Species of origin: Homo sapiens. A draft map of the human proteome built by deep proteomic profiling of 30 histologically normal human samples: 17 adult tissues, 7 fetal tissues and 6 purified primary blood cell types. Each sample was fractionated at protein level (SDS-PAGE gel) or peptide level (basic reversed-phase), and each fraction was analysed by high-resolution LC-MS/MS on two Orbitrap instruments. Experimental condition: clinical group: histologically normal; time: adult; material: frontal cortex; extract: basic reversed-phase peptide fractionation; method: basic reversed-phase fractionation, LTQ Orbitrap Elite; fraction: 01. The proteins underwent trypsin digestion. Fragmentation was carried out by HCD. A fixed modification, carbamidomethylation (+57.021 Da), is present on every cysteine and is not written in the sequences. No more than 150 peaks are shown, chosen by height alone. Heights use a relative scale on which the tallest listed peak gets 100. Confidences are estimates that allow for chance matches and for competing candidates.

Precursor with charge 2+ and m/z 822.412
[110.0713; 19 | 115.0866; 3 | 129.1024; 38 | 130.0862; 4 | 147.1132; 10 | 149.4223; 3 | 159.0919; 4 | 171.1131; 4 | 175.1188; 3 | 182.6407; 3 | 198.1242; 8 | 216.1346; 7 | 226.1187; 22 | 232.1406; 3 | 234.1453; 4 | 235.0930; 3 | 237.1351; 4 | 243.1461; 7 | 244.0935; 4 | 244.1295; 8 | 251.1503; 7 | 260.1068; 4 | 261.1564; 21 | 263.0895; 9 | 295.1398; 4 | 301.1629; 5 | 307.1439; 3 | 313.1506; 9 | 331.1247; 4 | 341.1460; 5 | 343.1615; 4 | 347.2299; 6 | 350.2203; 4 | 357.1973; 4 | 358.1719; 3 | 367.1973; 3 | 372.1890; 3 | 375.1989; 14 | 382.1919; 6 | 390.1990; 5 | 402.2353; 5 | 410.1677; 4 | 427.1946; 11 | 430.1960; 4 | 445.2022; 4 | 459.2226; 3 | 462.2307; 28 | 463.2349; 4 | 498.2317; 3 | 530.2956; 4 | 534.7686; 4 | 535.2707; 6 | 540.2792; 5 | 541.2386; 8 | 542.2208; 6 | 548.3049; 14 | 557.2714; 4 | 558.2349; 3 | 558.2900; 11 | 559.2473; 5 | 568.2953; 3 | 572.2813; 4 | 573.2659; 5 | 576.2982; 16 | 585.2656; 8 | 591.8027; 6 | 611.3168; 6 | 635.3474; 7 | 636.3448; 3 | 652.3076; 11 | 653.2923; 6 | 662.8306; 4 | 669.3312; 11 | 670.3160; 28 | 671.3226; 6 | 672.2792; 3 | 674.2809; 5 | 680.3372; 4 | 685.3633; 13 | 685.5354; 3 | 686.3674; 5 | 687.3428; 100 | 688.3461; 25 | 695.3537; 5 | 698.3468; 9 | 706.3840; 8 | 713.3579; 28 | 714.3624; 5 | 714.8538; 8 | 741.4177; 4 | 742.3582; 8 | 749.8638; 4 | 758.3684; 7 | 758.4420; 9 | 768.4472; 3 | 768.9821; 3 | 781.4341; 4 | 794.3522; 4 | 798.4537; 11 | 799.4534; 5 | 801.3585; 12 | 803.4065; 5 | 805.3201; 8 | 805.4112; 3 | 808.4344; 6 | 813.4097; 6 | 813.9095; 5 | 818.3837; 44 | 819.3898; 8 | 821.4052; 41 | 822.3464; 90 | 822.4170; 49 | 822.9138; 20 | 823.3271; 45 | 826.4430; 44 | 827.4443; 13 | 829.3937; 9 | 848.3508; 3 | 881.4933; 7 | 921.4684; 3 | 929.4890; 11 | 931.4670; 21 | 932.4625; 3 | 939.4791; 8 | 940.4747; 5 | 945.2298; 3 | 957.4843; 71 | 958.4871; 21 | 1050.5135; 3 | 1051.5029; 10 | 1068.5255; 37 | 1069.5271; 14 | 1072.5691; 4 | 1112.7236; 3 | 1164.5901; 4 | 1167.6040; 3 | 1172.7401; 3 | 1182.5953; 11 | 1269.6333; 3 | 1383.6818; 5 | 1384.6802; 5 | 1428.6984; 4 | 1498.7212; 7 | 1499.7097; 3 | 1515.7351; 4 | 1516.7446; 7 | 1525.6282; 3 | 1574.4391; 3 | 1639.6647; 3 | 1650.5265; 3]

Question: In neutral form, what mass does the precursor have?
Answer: It is 1642.809 Da, since (m/z − 1.00728) × 2 gives that value.

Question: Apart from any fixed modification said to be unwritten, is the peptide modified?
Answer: Nope.

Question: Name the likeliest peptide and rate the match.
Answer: KSSSSVHLMPQSNNK, probability 99%

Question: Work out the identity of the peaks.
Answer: imm(H) at 110.0713, y1-H2O at 129.1024, y1-NH3 at 130.0862, y1 at 147.1132, b2-H2O at 198.1242, b2 at 216.1346, internal PQ at 226.1187, internal VH at 237.1351, y2-H2O at 243.1461, y2-NH3 at 244.1295, internal HL at 251.1503, y2 at 261.1564, internal PQS-H2O at 295.1398, internal PQS at 313.1506, internal VHL at 350.2203, y3-NH3 at 358.1719, b4-H2O at 372.1890, y3 at 375.1989, internal HLM at 382.1919, b4 at 390.1990, internal PQSN at 427.1946, y4-NH3 at 445.2022, b5-H2O at 459.2226, y4 at 462.2307, y4 13C at 463.2349, y9²⁺ at 534.7686, internal PQSNN at 541.2386, a6 at 548.3049, b6-H2O at 558.2900, y5-H2O at 572.2813, y5-NH3 at 573.2659, b6 at 576.2982, b11²⁺ at 591.8027, y6-H2O at 669.3312, y6-NH3 at 670.3160, y6-NH3 13C at 671.3226, a7 at 685.3633, a7 13C at 686.3674, y6 at 687.3428, y6 13C at 688.3461, b7-H2O at 695.3537, b7 at 713.3579, b7 13C at 714.3624, y13²⁺ at 714.8538, y14²⁺ at 758.3684, a8 at 798.4537, a8 13C at 799.4534, y7-NH3 at 801.3585, b8-H2O at 808.4344, precursor-H2O²⁺ at 813.4097, precursor-H2O²⁺ 13C at 813.9095, y7 at 818.3837, y7 13C at 819.3898, precursor²⁺ at 822.4170, precursor²⁺ 13C at 822.9138, b8 at 826.4430, b8 13C at 827.4443, a9 at 929.4890, y8 at 931.4670, y8 13C at 932.4625, b9-H2O at 939.4791, b9-H2O 13C at 940.4747, b9 at 957.4843, b9 13C at 958.4871, y9-H2O at 1050.5135, y9-NH3 at 1051.5029, y9 at 1068.5255, y9 13C at 1069.5271, b11-H2O at 1164.5901, y10 at 1167.6040, b11 at 1182.5953, b12 at 1269.6333, b13 at 1383.6818, b13 13C at 1384.6802, y13 at 1428.6984, y14 at 1515.7351, y14 13C at 1516.7446

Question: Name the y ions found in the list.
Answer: y1, y2, y3, y4, y6, y7, y8, y9, y10, y13 and y14.

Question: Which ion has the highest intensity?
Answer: The ion observed at m/z 687.3428 is y6. It represents the last 6 residues (PQSNNK), charge 1+.

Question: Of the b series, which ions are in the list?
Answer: b2, b4, b6, b7, b8, b9, b11, b12 and b13.

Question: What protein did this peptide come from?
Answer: Calcium/calmodulin-dependent protein kinase type II subunit gamma (CAMK2G, Q13555), residues 333 to 347.